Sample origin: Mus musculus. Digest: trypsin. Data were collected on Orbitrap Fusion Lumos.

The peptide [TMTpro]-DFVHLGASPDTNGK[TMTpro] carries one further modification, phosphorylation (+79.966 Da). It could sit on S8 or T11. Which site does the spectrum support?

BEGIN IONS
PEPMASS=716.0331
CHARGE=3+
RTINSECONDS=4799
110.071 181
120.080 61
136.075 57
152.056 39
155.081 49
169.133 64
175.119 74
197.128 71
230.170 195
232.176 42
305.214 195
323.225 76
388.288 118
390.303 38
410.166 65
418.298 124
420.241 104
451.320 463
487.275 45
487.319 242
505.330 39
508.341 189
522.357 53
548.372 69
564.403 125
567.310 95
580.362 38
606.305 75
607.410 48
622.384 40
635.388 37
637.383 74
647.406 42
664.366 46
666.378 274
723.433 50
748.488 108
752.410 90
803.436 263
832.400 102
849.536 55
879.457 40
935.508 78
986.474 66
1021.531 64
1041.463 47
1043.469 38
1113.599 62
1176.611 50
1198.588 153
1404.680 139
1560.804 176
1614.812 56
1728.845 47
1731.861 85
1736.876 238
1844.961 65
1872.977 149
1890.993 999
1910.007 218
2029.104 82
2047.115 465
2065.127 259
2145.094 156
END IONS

S8 is the modified position, so the peptide reads [TMTpro]-DFVHLGAS[Phospho]PDTNGK[TMTpro]. Modification at S8 explains y(4) at 723.433 and y(6) at 935.508; modification at T11 does not.

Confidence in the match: 0.99
Assignments: immonium H = 110.07, immonium F = 120.08, whole tag = 305.21, b(1) = 420.24, y(1) = 451.32, b(6)++ = 487.28, y(2) = 508.34, b(2) = 567.31, y(3) = 622.38, b(3) = 666.38, y(4) = 723.43, b(4) = 803.44, y(6) = 935.51, b(8)-H3PO4 = 1113.60